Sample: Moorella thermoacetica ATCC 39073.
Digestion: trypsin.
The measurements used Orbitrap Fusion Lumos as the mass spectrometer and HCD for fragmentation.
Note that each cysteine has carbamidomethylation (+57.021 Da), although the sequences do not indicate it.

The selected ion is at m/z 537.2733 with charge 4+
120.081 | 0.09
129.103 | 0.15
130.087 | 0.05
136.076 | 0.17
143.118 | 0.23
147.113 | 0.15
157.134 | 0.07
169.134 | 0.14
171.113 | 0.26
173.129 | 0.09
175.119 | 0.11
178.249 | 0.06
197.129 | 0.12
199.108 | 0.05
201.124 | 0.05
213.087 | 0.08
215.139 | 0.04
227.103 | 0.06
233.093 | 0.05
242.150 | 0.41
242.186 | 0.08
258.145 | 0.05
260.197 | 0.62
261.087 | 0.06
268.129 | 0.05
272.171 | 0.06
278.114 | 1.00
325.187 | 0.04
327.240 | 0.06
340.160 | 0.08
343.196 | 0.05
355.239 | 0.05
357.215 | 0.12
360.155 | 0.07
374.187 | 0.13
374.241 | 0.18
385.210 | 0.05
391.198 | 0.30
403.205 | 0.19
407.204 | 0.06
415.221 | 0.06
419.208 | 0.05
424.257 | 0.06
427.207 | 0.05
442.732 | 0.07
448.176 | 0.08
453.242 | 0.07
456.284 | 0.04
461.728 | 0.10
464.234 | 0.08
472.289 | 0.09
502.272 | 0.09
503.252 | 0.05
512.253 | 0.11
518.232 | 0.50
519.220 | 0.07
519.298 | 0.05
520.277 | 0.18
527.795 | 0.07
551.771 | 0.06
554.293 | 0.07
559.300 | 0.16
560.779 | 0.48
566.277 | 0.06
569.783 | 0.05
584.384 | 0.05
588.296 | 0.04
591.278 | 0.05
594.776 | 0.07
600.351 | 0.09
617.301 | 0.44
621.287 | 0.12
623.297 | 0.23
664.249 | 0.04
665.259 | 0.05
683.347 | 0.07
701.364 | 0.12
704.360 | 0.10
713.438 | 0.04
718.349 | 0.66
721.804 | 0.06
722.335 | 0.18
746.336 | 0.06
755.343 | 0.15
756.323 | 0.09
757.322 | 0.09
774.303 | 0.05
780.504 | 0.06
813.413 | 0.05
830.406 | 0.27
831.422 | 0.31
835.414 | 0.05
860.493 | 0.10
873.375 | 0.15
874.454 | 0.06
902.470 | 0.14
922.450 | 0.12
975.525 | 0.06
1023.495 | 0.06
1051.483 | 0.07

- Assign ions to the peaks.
  175.12 y1 +R, 427.21 y3 +HD, 621.29 y5 +GH, 722.34 y6 +T, 835.41 y7 +I, 922.45 y8 +S, 461.73 y8^2, 1023.50 y9 +T, 512.25 y9^2, 560.78 y10^2 +P, 374.19 y10^3, 340.16 b3 +TTH, 453.24 b4 +I, 554.29 b5 +T, 701.36 b6 +F, 830.41 b7 +E, 464.23 b8^2 +P, 503.25 y9-H2O^2, 551.77 y10-H2O^2, 683.35 b6-H2O, 120.08 immonium F

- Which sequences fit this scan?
  - TTHITFEPVPTSITGHHDR: confident
Another precursor seems to contribute: GLALTVDGNGR/2 at m/z 536.79, with 171.11 b2, 242.15 b3, 403.21 y4, 456.28 b5, 518.23 y5, 617.30 y6, 718.35 y7, 902.47 y9